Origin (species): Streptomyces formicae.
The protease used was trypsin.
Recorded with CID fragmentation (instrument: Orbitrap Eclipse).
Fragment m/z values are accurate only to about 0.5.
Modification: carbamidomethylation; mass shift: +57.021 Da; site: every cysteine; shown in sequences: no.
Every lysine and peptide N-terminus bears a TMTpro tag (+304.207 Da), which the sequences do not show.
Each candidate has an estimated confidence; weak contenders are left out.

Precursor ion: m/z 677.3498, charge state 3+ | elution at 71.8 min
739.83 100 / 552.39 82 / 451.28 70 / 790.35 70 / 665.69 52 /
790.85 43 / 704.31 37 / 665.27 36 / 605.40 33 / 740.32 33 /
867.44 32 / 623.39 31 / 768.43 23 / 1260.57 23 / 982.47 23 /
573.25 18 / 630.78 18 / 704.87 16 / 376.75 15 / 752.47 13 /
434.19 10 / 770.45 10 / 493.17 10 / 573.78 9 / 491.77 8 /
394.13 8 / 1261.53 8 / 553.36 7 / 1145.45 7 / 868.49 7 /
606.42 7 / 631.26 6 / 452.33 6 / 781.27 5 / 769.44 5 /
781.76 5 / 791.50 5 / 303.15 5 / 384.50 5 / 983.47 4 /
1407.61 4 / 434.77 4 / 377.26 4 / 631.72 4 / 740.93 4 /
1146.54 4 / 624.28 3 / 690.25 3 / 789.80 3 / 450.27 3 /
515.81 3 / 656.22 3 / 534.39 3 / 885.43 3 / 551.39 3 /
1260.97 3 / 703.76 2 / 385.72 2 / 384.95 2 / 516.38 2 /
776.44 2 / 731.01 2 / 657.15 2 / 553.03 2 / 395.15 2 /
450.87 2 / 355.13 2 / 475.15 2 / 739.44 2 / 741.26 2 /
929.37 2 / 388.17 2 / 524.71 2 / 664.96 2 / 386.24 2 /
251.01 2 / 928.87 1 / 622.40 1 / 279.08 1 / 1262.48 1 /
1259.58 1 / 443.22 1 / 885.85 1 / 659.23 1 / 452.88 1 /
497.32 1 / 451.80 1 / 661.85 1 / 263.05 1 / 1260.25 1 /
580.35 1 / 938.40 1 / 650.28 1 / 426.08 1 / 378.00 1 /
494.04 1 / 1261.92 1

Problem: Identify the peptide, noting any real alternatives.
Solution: NDAYVDYDFATK
Confidence in the match: confident, 99%

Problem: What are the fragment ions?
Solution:
m/z 434.19: y1-NH3 or b5++
m/z 451.28: y1
m/z 491.77: b6++
m/z 515.81: y6-H2O++
m/z 552.39: y2
m/z 573.25: b7++ or y7-H2O++
m/z 605.40: b3
m/z 623.39: y3
m/z 624.28: y3 13C
m/z 630.78: b8++
m/z 704.31: b9++
m/z 731.01: b10-H2O++
m/z 739.83: b10++
m/z 752.47: y4-H2O
m/z 768.43: b4
m/z 769.44: b4 13C
m/z 770.45: y4
m/z 790.35: b11++
m/z 867.44: b5
m/z 885.43: y5
m/z 982.47: b6
m/z 983.47: b6 13C
m/z 1145.45: b7
m/z 1260.57: b8
m/z 1407.61: b9